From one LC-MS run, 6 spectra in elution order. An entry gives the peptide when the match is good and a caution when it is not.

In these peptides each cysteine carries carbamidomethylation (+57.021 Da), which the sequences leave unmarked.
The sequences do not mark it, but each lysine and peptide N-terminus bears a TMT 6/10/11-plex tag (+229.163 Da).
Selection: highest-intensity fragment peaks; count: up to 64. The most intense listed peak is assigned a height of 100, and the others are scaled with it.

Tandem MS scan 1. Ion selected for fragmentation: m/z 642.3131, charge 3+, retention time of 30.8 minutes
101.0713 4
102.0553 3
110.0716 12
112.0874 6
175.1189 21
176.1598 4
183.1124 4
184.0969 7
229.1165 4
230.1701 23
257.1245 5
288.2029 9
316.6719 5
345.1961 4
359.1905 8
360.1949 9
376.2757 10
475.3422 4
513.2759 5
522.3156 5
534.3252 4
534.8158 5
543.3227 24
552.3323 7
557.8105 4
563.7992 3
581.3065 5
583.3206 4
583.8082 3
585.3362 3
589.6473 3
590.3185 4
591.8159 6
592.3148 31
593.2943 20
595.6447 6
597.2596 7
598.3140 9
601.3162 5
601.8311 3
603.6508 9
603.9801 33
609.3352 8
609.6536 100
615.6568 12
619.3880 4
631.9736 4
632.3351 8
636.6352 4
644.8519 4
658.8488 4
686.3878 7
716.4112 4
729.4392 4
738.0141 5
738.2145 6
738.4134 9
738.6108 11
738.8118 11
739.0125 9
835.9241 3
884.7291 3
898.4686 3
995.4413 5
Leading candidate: RMDS(ph)IAGSERPGPSR 60% or RMDSIAGS(ph)ERPGPSR 25% or anything else 15%
Protein's organism: Mus musculus
Assignments (first sequence): [(175.12, "y1+ +R"), (513.28, "y5+"), (563.80, "y11++"), (632.34, "b3+ +RMD"), (316.67, "b3++"), (598.31, "y12-H3PO4++"), (609.65, "precursor-H3PO4+++"), (636.64, "precursor-NH3+++"), (102.06, "E immonium"), (112.09, "R-NH3 immonium"), (230.17, "cleaved tag")]

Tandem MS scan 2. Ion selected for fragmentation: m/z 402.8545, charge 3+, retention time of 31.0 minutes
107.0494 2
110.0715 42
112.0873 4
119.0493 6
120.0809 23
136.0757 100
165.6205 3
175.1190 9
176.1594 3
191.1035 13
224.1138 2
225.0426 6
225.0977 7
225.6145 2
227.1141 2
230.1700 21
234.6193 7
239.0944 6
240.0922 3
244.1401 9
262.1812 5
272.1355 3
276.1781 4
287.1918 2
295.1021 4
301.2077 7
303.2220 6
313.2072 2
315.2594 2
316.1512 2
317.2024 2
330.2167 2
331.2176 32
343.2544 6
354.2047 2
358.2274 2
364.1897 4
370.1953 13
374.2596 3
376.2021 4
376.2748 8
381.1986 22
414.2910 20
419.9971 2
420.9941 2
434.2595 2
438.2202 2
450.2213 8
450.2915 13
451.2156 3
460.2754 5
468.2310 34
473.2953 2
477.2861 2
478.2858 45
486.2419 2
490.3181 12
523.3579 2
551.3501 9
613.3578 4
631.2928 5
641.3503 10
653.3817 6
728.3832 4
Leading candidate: TFYSHS(ph)R 95%
Formula: C48[13C]4H77N13[15N]O17P | Protein's organism: Mus musculus
Assignments: [(175.12, "y1+ +R"), (240.09, "y3++ +HS(ph)"), (331.22, "b1+ +T"), (478.29, "b2+ +F"), (641.35, "b3+ +Y"), (728.38, "b4+ +S"), (244.14, "y2-H3PO4+"), (381.20, "y3-H3PO4+"), (191.10, "y3-H3PO4++"), (468.23, "y4-H3PO4+"), (234.62, "y4-H3PO4++"), (631.29, "y5-H3PO4+"), (316.15, "y5-H3PO4++"), (460.28, "b2-H2O+"), (303.22, "a1+"), (450.29, "a2+"), (613.36, "a3+"), (370.20, "precursor-H3PO4+++"), (225.10, "int SH"), (110.07, "H immonium"), (112.09, "R-NH3 immonium"), (120.08, "F immonium"), (136.08, "Y immonium"), (230.17, "cleaved tag")]

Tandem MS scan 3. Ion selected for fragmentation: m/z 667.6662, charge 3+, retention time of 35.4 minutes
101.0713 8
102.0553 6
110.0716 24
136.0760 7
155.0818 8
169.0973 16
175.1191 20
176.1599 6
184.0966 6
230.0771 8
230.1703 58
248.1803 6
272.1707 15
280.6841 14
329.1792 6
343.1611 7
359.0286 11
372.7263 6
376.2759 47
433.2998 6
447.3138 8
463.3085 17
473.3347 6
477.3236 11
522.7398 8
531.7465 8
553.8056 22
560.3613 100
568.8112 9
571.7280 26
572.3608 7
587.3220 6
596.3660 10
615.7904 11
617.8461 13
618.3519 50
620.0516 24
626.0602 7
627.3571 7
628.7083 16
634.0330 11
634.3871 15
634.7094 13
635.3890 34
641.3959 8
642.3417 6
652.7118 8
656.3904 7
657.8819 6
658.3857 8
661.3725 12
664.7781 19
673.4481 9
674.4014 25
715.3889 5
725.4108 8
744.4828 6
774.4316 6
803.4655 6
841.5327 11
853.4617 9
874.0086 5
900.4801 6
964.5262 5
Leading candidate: RSS(ph)DTCGSPALPSK 40% or RSSDTCGS(ph)PALPSK 25% or RS(ph)SDTCGSPALPSK 25% or RSSDT(ph)CGSPALPSK 5%
Protein's organism: Mus musculus
Assignments (first sequence): [(376.28, "y1+ +K"), (463.31, "y2+ +S"), (560.36, "y3+ +P"), (280.68, "y3++"), (673.45, "y4+ +L"), (744.48, "y5+ +A"), (841.53, "y6+ +P"), (664.78, "b10++"), (272.17, "y3-NH3++"), (329.18, "b4-H3PO4++"), (531.75, "b8-H3PO4++"), (571.73, "b8-H2O++"), (615.79, "b10-H3PO4++"), (230.17, "cleaved tag")]

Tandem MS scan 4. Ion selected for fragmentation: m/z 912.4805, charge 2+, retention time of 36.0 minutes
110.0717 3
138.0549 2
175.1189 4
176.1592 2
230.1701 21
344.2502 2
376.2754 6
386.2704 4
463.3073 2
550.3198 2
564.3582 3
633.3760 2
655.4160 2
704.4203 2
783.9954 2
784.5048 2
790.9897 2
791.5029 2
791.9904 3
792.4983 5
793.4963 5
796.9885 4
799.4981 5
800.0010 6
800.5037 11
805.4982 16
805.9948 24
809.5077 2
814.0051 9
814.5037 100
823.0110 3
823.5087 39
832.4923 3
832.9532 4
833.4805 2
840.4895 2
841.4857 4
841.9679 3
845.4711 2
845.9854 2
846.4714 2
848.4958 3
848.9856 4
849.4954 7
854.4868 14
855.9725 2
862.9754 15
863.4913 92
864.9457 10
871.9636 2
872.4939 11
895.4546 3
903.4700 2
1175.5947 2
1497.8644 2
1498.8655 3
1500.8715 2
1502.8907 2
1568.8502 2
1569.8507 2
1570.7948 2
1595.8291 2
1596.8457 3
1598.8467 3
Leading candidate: RLS(ph)SLRAS(ph)TSK 45% or RLSS(ph)LRAS(ph)TSK 45%
Protein's organism: Mus musculus
Assignments (first sequence): [(376.28, "y1+ +K"), (463.31, "y2+ +S"), (564.36, "y3+ +T"), (386.27, "b1+ +R"), (633.38, "y4-H3PO4+"), (704.42, "y5-H3PO4+"), (655.42, "b4-H3PO4+"), (863.49, "precursor-H3PO4++"), (903.47, "precursor-H2O++"), (230.17, "cleaved tag")]

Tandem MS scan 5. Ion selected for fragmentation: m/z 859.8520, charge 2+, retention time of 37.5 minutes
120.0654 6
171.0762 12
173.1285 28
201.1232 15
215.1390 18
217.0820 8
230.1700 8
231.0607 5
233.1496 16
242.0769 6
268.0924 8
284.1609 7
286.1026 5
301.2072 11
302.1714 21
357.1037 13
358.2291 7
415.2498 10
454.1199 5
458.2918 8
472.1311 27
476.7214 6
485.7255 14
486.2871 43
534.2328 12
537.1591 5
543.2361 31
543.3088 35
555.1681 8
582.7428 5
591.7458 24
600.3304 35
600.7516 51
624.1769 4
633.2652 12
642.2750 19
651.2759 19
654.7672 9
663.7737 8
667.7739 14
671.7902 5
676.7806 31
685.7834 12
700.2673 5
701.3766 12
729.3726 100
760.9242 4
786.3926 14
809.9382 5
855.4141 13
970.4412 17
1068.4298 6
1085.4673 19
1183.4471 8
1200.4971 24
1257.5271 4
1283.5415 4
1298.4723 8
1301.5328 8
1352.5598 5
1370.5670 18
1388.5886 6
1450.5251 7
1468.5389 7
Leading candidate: AGGAGGEGS(ph)DDDTSLT 99%
Formula: C61[13C]4H105N17[15N]O34P | Protein's organism: Mus musculus
Assignments: [(120.07, "y1+ +T"), (233.15, "y2+ +L"), (301.21, "b1+ +A"), (358.23, "b2+ +G"), (415.25, "b3+ +G"), (486.29, "b4+ +A"), (543.31, "b5+ +G"), (600.33, "b6+ +G"), (729.37, "b7+ +E"), (786.39, "b8+ +G"), (1183.45, "b11+ +S(ph)DD"), (1298.47, "b12+ +D"), (215.14, "y2-H2O+"), (302.17, "y3-H2O+"), (855.41, "b9-H3PO4+"), (970.44, "b10-H3PO4+"), (1085.47, "b11-H3PO4+"), (1200.50, "b12-H3PO4+"), (1301.53, "b13-H3PO4+"), (1468.54, "b14-H2O+"), (458.29, "a4+"), (701.38, "a7+"), (173.13, "int SL-CO"), (201.12, "int SL"), (217.08, "int DT"), (231.06, "int DD"), (230.17, "cleaved tag")]

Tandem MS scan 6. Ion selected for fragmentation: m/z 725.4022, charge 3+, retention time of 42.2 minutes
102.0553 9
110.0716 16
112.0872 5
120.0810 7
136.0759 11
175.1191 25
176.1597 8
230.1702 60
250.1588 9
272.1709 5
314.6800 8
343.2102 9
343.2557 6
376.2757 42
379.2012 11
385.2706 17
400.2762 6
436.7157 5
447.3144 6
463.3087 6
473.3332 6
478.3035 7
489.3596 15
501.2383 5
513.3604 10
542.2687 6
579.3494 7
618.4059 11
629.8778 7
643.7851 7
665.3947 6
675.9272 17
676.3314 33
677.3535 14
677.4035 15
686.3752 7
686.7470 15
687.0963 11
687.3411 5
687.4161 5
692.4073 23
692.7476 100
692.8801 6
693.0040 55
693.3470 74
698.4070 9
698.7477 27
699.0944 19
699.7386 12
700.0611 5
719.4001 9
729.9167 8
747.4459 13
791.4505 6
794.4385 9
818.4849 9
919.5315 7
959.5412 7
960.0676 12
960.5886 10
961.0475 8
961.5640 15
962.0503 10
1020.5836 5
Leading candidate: LKS(ph)GETTTAEEIK 99%
Formula: C83[13C]12H164N18[15N]3O33P | Protein's organism: Mus musculus
Assignments: [(376.28, "y1+ +K"), (489.36, "y2+ +I"), (618.41, "y3+ +E"), (747.45, "y4+ +E"), (818.48, "y5+ +A"), (919.53, "y6+ +T"), (1020.58, "y7+ +T"), (343.26, "b1+ +L"), (385.27, "b3-H3PO4++"), (478.30, "b5-H3PO4++"), (579.35, "b7-H3PO4++"), (629.88, "b8-H3PO4++"), (665.39, "b9-H3PO4++"), (729.92, "b10-H3PO4++"), (794.44, "b11-H3PO4++"), (692.75, "precursor-H3PO4+++"), (719.40, "precursor-H2O+++"), (102.06, "E immonium"), (230.17, "cleaved tag")]

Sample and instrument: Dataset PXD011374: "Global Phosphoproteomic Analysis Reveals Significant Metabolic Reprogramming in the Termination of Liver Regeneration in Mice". Taxonomy: Mus musculus. Experimental condition: material: liver; extract: phosphopeptides (IMAC enrichment). The proteins were cleaved with trypsin. Note that the data were acquired on Q Exactive Plus with HCD fragmentation.